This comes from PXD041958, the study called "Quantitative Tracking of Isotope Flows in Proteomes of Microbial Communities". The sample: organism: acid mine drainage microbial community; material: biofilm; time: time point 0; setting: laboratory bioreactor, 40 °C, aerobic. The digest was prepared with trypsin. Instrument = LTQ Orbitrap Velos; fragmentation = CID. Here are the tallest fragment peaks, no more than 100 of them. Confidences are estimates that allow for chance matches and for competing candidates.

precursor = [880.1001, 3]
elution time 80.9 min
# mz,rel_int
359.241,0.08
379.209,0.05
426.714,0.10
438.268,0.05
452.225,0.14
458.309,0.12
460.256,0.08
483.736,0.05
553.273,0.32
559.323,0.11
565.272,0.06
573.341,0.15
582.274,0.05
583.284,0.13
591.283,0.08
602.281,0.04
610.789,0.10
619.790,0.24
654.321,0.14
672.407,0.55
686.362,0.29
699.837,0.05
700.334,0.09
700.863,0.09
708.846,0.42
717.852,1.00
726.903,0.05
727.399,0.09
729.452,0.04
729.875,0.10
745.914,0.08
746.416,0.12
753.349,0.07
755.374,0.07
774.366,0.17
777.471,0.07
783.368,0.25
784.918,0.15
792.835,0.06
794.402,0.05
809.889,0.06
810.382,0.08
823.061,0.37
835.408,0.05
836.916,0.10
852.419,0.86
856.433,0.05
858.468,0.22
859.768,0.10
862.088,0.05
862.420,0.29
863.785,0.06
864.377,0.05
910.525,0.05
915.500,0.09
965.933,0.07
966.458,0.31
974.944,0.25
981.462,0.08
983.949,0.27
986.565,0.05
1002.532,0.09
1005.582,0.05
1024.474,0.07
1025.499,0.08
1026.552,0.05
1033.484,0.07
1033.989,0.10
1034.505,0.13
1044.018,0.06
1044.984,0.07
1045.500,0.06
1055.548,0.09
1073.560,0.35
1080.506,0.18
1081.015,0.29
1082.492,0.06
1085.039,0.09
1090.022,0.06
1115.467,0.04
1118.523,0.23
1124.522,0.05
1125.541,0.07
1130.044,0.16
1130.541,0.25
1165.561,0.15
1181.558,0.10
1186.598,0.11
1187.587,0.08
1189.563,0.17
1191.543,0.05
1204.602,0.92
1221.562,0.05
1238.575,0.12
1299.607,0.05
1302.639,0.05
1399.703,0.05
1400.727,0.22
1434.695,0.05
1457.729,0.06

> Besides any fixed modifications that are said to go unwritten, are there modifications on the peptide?
The answer is no.

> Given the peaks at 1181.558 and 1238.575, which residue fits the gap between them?
For a gap of 57.017, the match is glycine (G), with residue mass 57.021.

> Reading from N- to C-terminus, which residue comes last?
R, arginine.

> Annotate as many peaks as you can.
452.225 -> y3, 553.273 -> y4, 654.321 -> y5, 755.374 -> y6, 852.419 -> y7, 426.714 -> y7^2, 966.458 -> y8, 483.736 -> y8^2, 1124.522 -> y10, 1181.558 -> y11, 591.283 -> y11^2, 1238.575 -> y12, 619.790 -> y12^2, 1434.695 -> y14, 717.852 -> y14^2, 783.368 -> y15^2, 983.949 -> y20^2, 1033.484 -> y21^2, 1090.022 -> y22^2, 1125.541 -> y23^2, 460.256 -> b5, 573.341 -> b6, 672.407 -> b7, 858.468 -> b9, 915.500 -> b10, 1002.532 -> b11, 1073.560 -> b12, 1204.602 -> b13, 1400.727 -> b15, 1457.729 -> b16, 582.274 -> y11-H2O^2, 1221.562 -> y12-NH3, 610.789 -> y12-H2O^2, 708.846 -> y14-H2O^2, 774.366 -> y15-H2O^2, 809.889 -> y16-H2O^2, 810.382 -> y16-NH3^2, 974.944 -> y20-H2O^2, 1024.474 -> y21-H2O^2, 1081.015 -> y22-H2O^2, 1055.548 -> b12-H2O, 1186.598 -> b13-H2O, 1033.989 -> y21^2 13C

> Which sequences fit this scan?
#1 IGAFALVGEGSAMPVGGGTNPTTTYNR	very high, 99%

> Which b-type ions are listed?
b5, b6, b7, b9, b10, b11, b12, b13, b15 and b16.

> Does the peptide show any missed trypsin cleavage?
Zero missed sites.

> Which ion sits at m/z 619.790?
For m/z 619.790, the assignment is y12^2: the last 12 residues (GGGTNPTTTYNR), charge 2+.

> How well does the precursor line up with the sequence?
Computed m/z 880.1025, giving -2.7 ppm error.